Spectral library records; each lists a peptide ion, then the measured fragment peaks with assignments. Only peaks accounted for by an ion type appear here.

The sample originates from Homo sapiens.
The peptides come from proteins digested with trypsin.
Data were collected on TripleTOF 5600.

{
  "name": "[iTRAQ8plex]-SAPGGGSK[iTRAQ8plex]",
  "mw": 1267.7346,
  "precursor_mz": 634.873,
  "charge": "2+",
  "MZ": [305.212, 364.248, 392.243, 435.281, 445.267, 451.317, 463.284, 538.356, 595.382, 625.873, 652.406, 709.418, 731.400, 806.463, 877.503, 1268.739],
  "y": [3, 2, 15, 4, 9, 6, 18, 5, 2, 4, 1, 3, 1, 16, 8, 100],
  "assignment": ["tag ion", "a1", "b1", "a2", "b2-H2O", "y1", "b2", "y2", "y3", "precursor-H2O 2+", "y4", "y5", "b6", "y6", "y7", "precursor"]
}
Reliability: high

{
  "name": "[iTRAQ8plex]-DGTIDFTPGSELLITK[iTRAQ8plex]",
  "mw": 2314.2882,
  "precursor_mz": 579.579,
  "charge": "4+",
  "MZ": [330.168, 371.156, 420.239, 451.315, 484.237, 550.310, 552.365, 560.294, 597.326, 663.396, 665.451, 673.385, 691.396, 778.536, 806.425, 891.604, 1036.531],
  "y": [14, 36, 47, 100, 29, 9, 77, 47, 22, 8, 34, 5, 14, 10, 46, 5, 13],
  "assignment": ["int(TID)", "int(PGSE)", "b1", "y1", "int(PGSEL)", "a3", "y2", "b3-H2O", "int(PGSELL)", "a4", "y3", "b4-H2O", "b4", "y4", "b5", "y5", "b7-H2O"]
}
Reliability: high

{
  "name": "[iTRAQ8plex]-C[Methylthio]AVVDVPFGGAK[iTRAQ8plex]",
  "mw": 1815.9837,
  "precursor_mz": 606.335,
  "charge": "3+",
  "MZ": [215.103, 440.765, 451.311, 454.207, 497.251, 522.356, 525.242, 596.326, 624.313, 636.403, 783.481, 838.420, 937.488],
  "y": [17, 17, 44, 25, 11, 13, 49, 19, 58, 54, 18, 100, 20],
  "assignment": ["int(VD)", "y6 2+", "y1", "b1", "a2", "y2", "b2", "a3", "b3", "y4", "y5", "b5", "b6"]
}
Reliability: high